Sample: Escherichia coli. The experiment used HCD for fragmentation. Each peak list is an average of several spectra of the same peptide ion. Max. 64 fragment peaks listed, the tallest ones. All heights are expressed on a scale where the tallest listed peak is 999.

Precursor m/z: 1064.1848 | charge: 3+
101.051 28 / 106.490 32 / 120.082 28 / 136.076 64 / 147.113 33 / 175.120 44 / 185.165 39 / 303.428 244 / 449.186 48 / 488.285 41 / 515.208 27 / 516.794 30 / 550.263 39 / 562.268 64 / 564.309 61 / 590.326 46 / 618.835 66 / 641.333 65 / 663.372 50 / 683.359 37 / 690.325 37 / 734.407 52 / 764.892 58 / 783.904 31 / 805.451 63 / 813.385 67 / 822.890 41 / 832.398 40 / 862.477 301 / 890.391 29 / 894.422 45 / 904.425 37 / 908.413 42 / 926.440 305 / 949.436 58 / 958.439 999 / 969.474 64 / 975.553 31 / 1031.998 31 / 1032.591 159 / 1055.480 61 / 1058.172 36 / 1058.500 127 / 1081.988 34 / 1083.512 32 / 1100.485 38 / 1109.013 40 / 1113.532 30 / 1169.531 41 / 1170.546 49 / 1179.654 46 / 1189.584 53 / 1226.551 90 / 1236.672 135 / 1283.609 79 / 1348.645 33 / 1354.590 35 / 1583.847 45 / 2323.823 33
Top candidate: GALRQN(deam)GDGVGGSITYDYEGFGIGAAVSSSKR
Chance of being right: 99%
Next best: none
Modified residues: deamidation on N6
Matched intensity: 43%
Bonds covered: 18 of 31
Stretches of unproven order: G1-N6, G7-D8, G9-V10, T15-D17, S28-K31
Peaks accounted for: 175.120: y1, 564.309: y5, 663.372: y6, 734.407: y7, 805.451: y8, 862.477: y9, 975.553: y10, 488.285: y10^2, 1032.591: y11, 516.794: y11^2, 1179.654: y12, 590.326: y12^2, 1236.672: y13, 618.835: y13^2, 683.359: y14^2, 764.892: y15^2, 1189.584: y24^2, 641.333: b6, 813.385: b8, 969.474: b10, 1083.512: b12, 1170.546: b13, 1283.609: b14, 822.890: b17-H2O^2, 904.425: b18-H2O^2, 1058.172: precursor-H2O^3, 1058.500: precursor-NH3^3, 120.082: F immonium, 136.076: Y immonium